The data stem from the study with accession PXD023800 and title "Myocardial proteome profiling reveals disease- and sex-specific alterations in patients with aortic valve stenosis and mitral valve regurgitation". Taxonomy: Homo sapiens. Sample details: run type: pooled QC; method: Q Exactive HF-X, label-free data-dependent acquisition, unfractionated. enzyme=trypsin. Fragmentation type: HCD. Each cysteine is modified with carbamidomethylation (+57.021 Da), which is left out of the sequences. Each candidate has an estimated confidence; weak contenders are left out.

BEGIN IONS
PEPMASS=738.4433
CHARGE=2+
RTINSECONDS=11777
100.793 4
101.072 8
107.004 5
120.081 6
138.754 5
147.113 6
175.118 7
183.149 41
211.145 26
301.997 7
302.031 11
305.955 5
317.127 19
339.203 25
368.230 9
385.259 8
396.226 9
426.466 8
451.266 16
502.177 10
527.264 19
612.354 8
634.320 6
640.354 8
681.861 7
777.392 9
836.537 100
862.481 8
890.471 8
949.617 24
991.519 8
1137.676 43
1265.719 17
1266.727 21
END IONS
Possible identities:
- PLQGMLPGLLAPLR: 99%
Precursor error: +1.8 ppm | Intensity explained: 78% | Bond coverage: 7 of 13 | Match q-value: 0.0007 | Protein match: Collagen alpha-3(VI) chain (COL6A3, P12111) | Position in protein: 612-625 | Protein's organism: Homo sapiens | Measured neutral mass: 1474.872 Da | Order taken from the database: P1-L2, P7-A11, P12-L13
Marked peaks:
836.537  y8
1137.676  y11
183.149  a2
211.145  b2
339.203  b3
949.617  y9
1266.727  y12 M+1
317.127  int. QGM
527.264  b5
1265.719  y12
777.392  b8-NH3
368.230  y3-NH3
396.226  b4
612.354  a6
640.354  b6
890.471  b9-NH3
101.072  Q immonium
385.259  y3
175.118  y1